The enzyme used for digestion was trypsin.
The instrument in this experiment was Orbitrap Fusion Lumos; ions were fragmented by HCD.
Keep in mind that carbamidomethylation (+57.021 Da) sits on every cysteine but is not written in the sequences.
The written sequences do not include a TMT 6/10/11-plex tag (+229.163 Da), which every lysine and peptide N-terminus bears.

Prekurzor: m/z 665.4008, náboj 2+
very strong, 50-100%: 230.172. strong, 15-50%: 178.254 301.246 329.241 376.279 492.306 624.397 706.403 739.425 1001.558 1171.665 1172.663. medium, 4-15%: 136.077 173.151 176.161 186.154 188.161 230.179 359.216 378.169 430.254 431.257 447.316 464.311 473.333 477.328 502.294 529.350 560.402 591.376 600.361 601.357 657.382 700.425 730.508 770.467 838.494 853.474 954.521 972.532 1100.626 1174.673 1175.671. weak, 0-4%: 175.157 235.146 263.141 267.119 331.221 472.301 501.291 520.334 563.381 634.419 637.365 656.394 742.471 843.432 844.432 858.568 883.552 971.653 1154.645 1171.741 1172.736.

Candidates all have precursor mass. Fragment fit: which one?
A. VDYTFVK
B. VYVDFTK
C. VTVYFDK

Answer: B (VYVDFTK). Matching b and y ions: 4 for A, 12 for B and 5 for C.

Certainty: 99%
Marked peaks: 136.077 (immonium Y); 230.172 (tag ion); 235.146 (YV-CO internal); 263.141 (YV internal); 301.246 (a(1)); 329.241 (b(1)); 376.279 (y(1)); 378.169 (YVD internal); 464.311 (a(2)); 477.328 (y(2)); 492.306 (b(2)); 563.381 (a(3)); 591.376 (b(3)); 624.397 (y(3)); 656.394 (p-H2O^2); 706.403 (b(4)); 739.425 (y(4)); 838.494 (y(5)); 853.474 (b(5)); 954.521 (b(6)); 1001.558 (y(6))